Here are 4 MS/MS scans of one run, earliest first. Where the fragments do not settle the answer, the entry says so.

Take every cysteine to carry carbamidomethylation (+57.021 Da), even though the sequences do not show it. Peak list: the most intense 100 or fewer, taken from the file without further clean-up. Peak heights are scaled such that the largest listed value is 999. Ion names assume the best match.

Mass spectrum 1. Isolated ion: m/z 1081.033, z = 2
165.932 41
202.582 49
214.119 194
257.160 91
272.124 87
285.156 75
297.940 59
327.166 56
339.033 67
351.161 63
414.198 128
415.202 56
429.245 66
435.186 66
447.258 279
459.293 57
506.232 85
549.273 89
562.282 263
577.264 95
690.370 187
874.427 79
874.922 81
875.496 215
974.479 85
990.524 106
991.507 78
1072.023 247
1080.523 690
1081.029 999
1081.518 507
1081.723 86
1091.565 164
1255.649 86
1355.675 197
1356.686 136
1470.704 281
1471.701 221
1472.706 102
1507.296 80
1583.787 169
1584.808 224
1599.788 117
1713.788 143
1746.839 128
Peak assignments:
b3 214.119
a4 257.160
internal AAE 272.124
b4 285.156
b5 414.198
b5+i 415.202
y5-H2O 429.245
internal AAEY 435.186
y5 447.258
y6 562.282
b6 577.264
y7 690.370
y9 875.496
y10 990.524
prec-NH3^2 1072.023
prec^2 1080.523
prec^2+i 1081.029
y11 1091.565
y13 1355.675
y13+i 1356.686
b14 1470.704
b14+i 1471.701
b14+2i 1472.706
y15 1583.787
b16 1713.788
y16 1746.839
Proposed sequence: AAAAEYLDTYTDGKKN[+0.9840]GAATK picked at isotope +1
Confidence: 0.85
Modified residues: deamidation on N16
Theoretical neutral mass: 2159.0382 Da
Protein's organism: Anaerostipes caccae

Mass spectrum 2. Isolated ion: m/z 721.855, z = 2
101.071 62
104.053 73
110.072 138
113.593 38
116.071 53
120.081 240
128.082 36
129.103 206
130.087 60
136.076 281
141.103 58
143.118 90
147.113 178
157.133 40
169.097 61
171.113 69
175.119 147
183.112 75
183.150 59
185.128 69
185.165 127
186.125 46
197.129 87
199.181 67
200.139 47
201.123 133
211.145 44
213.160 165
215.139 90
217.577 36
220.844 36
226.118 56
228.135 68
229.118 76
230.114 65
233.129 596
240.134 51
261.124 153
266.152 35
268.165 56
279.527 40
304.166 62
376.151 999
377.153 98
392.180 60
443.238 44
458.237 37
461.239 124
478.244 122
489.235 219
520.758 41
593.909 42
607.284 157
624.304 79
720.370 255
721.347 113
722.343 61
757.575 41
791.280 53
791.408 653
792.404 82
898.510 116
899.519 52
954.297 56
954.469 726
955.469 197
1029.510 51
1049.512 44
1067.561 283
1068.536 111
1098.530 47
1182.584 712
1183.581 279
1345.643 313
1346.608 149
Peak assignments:
immonium M 104.053
immonium Y 136.076
internal AL-CO 157.133
y1 175.119
internal AL 185.128
internal DL-CO 201.123
internal DL 229.118
a2 233.129
b2 261.124
b3 376.151
b3+i 377.153
internal YDL 392.180
a4 461.239
y4 478.244
b4 489.235
y5 607.284
y7 791.408
y7+i 792.404
y8 954.469
y8+i 955.469
y9 1067.561
y10 1182.584
y10+i 1183.581
y11 1345.643
Proposed sequence: PYDLYALETAMR
Confidence: 0.99
Modified residues: none
Theoretical neutral mass: 1441.6912 Da
Protein's organism: Anaerostipes caccae
Peptide ends: one end was not made by the enzyme

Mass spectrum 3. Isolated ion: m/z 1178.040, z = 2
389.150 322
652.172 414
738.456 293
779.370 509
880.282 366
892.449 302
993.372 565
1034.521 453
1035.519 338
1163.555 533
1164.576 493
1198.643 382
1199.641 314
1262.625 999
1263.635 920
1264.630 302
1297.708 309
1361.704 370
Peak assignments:
b3 389.150
y6 779.370
b7 880.282
y7 892.449
b8 993.372
y9 1034.521
y9+i 1035.519
y10 1163.555
y11-CH4SO 1198.643
y11-CH4SO+i 1199.641
y11 1262.625
y11+i 1263.635
y11+2i 1264.630
y12-CH4SO 1297.708
y12 1361.704
Proposed sequence: DICTDCDLVVEAAIENM[+15.9949]EIK picked at isotope +1
Confidence: 0.90
Modified residues: oxidation on M17
Theoretical neutral mass: 2353.0488 Da
Protein's organism: Anaerostipes caccae

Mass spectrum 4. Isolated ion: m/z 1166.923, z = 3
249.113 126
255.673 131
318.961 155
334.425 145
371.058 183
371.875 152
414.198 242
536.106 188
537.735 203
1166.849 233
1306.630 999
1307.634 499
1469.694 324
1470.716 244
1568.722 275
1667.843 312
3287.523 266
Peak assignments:
b5 414.198
y12 1306.630
y12+i 1307.634
y13 1469.694
y15 1667.843
Proposed sequence: GAVDAISEADM[+15.9949]LIIGGTSLVVYPAAGMIDYFHGK picked at isotope +1
Confidence: 0.60

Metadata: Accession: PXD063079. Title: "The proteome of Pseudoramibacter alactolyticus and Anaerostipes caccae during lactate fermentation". Species listed for the study: Anaerostipes caccae and Pseudoramibacter alactolyticus. Sample conditions: material: cells; time: mid-exponential phase. Cleavage enzyme: trypsin. Fragmentation was carried out by HCD, with Q Exactive as the instrument.